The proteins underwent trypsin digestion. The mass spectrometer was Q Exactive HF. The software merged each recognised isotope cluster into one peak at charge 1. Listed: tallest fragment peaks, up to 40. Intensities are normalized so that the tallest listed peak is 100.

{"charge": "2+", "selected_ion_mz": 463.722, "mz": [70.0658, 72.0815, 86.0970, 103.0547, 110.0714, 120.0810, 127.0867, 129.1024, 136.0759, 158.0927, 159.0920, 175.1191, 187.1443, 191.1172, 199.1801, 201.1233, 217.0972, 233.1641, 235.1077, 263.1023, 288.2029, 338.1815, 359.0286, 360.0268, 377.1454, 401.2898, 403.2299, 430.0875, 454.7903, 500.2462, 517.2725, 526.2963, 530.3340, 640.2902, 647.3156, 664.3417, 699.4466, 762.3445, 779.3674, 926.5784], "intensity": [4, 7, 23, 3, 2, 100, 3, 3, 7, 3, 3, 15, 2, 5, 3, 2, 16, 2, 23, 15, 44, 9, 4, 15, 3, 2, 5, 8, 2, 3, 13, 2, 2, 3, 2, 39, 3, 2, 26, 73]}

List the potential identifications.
{"FDFNDLR": "very strong, 99%"}

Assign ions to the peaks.
86.0970 immonium L/I, 120.0810 immonium F, 158.0927 y1-NH3, 175.1191 y1, 235.1077 a2, 263.1023 b2, 288.2029 y2, 377.1454 internal-DFN, 403.2299 y3, 500.2462 y4-NH3, 517.2725 y4, 647.3156 y5-NH3, 664.3417 y5, 762.3445 y6-NH3, 779.3674 y6

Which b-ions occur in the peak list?
b2.

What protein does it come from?
Eukaryotic translation initiation factor 3 subunit M (SMACR_00633, A0A8S8ZYU7), residues 225 to 231.

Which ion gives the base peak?
The peak at m/z 120.0810 is immonium F: the immonium ion of phenylalanine.